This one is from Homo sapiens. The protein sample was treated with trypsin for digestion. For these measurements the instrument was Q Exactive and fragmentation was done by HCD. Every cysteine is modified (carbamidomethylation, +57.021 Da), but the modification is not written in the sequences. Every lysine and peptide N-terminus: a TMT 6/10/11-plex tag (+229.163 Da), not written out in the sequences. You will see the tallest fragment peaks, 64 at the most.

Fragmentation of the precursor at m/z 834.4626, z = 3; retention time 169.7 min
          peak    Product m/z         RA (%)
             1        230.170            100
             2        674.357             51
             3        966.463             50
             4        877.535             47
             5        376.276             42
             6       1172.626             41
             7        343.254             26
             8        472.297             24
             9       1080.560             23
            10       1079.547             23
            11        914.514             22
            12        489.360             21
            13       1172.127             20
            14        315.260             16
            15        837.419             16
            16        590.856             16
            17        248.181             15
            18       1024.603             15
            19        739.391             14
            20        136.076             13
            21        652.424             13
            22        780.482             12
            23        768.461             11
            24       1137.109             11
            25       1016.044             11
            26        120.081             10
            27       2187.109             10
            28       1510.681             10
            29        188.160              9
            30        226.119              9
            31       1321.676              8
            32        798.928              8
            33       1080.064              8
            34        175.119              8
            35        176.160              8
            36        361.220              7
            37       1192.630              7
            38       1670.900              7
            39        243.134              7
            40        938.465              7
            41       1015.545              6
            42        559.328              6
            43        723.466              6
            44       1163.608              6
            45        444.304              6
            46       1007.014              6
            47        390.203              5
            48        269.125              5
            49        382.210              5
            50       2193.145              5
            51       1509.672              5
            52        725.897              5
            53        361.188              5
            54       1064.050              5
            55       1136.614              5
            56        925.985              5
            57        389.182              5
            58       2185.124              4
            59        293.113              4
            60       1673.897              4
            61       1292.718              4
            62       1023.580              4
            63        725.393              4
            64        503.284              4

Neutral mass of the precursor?
2500.366 Da; that is (m/z − 1.00728) times 3.

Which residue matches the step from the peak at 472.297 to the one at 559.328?
The match is serine (S): gap 87.031, residue mass 87.032.

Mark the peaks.
m/z 376.276: y1 +K
m/z 489.360: y2 +L
m/z 652.424: y3 +Y
m/z 723.466: y4 +A
m/z 780.482: y5 +G
m/z 877.535: y6 +P
m/z 1024.603: y7 +F
m/z 590.856: y8²⁺ +R
m/z 768.461: y11²⁺ +ILE
m/z 914.514: y13²⁺ +YE
m/z 1015.545: y15²⁺ +SD
m/z 1080.064: y16²⁺ +E
m/z 343.254: b1 +L
m/z 472.297: b2 +E
m/z 559.328: b3 +S
m/z 674.357: b4 +D
m/z 837.419: b5 +Y
m/z 966.463: b6 +E
m/z 1079.547: b7 +I
m/z 1192.630: b8 +L
m/z 1321.676: b9 +E
m/z 739.391: b10²⁺ +R
m/z 1007.014: b15²⁺
m/z 1292.718: y9-NH3
m/z 315.260: a1
m/z 444.304: a2
m/z 938.465: a6
m/z 226.119: int PGA
m/z 243.134: int EI
m/z 293.113: int YE
m/z 389.182: int PGAY
m/z 120.081: immonium F
m/z 136.076: immonium Y
m/z 230.170: whole tag
m/z 1016.044: y15²⁺ M+1

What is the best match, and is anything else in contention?
LESDYEILERFPGAYLK
Est. probability: 99%

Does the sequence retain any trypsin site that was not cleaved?
Missed cleavage count: 1; located after R10.

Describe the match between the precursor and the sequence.
The error is +1.6 ppm, given a calculated m/z of 834.4613.

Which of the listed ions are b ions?
b1, b2, b3, b4, b5, b6, b7, b8, b9, b10 and b15.

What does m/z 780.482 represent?
m/z 780.482 is labelled y5, which refers to the last 5 residues (GAYLK), charge 1+.